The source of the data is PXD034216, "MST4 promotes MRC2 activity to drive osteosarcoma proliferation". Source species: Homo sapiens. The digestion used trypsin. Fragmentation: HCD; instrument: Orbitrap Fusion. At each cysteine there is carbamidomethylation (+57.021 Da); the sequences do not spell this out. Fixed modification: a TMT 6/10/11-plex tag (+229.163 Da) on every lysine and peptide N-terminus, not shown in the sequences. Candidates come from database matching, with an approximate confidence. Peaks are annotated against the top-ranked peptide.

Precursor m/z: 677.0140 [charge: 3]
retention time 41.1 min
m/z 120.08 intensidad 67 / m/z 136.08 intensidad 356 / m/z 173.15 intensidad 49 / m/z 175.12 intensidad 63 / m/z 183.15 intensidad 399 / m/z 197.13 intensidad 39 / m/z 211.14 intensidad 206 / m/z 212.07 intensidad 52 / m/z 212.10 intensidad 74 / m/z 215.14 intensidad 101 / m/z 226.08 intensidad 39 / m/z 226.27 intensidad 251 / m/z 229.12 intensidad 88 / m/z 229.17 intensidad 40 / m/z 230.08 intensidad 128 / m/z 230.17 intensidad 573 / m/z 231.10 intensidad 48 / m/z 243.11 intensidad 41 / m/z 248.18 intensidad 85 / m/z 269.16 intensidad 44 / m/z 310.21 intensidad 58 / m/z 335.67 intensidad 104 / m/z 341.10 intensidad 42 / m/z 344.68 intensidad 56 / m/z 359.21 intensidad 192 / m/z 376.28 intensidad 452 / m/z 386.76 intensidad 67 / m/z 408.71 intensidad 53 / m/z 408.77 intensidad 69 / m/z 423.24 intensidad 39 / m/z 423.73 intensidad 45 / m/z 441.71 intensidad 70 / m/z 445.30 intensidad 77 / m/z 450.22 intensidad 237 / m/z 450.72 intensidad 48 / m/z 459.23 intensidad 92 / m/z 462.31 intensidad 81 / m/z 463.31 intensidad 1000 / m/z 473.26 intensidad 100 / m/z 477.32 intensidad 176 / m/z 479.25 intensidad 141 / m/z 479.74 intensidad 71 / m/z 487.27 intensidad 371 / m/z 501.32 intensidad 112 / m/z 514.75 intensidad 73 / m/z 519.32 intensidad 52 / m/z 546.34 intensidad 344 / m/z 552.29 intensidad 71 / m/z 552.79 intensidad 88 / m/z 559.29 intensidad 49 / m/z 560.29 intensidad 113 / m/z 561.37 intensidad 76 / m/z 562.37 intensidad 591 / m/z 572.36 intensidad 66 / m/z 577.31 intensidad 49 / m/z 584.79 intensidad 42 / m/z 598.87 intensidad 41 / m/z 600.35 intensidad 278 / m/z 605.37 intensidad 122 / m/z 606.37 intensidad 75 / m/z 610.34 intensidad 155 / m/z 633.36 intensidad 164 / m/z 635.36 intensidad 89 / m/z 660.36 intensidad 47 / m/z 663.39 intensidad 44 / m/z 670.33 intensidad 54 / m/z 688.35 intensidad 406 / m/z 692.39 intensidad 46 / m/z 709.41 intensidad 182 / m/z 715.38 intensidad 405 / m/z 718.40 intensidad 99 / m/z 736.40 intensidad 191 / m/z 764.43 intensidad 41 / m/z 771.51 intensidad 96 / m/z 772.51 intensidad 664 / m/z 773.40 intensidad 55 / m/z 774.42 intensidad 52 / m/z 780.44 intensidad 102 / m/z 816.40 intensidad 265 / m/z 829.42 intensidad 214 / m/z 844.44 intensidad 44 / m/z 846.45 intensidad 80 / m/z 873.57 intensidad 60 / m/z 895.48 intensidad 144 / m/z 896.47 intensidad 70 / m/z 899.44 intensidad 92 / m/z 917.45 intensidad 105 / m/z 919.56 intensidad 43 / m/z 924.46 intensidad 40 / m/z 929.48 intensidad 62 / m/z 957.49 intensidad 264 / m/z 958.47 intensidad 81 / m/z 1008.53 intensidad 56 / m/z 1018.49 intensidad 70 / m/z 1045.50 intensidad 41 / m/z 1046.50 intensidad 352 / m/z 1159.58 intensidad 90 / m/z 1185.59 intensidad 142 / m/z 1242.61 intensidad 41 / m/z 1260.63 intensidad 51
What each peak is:
376.28	y1+ +K
463.31	y2+ +S
610.34	y3+ +M(+15.99)
773.40	y4+ +Y
844.44	y5+ +A
359.21	b1+ +E
487.27	b2+ +Q
600.35	b3+ +L
715.38	b4+ +D
829.42	b5+ +N
957.49	b6+ +Q
1185.59	b8+ +LD
445.30	y2-H2O+
546.34	y3-CH4SO+
709.41	y4-CH4SO+
780.44	y5-CH4SO+
572.36	a3+
136.08	immonium Y
230.17	tag ion
Suggested sequence: EQLDNQLDAYM(+15.99)SK
Chance of being right: 99%
PTMs: oxidation on M11
Theoretical neutral mass: 2028.0240 Da
Share of listed intensity explained: 38%
Backbone bonds with an ion: 11 of 12
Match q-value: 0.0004
Protein match: Chromatin target of PRMT1 protein (CHTOP, Q9Y3Y2)
Order taken from the database: L7-D8